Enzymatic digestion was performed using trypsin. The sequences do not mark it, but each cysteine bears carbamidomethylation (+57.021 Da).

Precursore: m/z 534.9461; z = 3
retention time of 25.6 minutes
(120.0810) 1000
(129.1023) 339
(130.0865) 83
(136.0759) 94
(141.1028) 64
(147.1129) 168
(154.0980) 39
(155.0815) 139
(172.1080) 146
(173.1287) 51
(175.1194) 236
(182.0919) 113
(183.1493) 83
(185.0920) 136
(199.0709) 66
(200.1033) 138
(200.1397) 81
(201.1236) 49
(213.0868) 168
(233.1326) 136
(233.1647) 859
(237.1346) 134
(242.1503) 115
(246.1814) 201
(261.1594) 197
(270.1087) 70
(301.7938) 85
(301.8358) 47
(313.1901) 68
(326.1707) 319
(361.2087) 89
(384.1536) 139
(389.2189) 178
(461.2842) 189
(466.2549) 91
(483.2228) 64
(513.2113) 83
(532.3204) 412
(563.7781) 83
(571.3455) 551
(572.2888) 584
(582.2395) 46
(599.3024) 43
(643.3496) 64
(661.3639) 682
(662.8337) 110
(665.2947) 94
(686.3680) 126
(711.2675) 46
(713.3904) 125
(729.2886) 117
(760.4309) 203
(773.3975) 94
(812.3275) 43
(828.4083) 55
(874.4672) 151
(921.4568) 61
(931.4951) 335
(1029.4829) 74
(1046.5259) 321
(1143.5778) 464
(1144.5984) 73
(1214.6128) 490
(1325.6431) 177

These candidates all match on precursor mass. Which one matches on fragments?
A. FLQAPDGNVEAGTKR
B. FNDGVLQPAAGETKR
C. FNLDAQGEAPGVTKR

Selected: A, FLQAPDGNVEAGTKR.

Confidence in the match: 99%
Peak annotations: immonium F 120.08 | internal-QA-CO 172.11 | y1 175.12 | internal-PD-CO 185.09 | internal-QA 200.10 | internal-PD 213.09 | a2 233.16 | internal-LQ 242.15 | b2 261.16 | internal-PDG 270.11 | internal-LQA 313.19 | internal-PDGN 384.15 | b3 389.22 | y4 461.28 | y9++ 466.25 | internal-PDGNV 483.22 | y5 532.32 | y11-NH3++ 563.78 | y11++ 572.29 | y12-NH3++ 599.30 | y6-H2O 643.35 | y6 661.36 | y13-H2O++ 662.83 | y7 760.43 | y8 874.47 | y9 931.50 | y10 1046.53 | y11 1143.58 | y12 1214.61 | y13-NH3 1325.64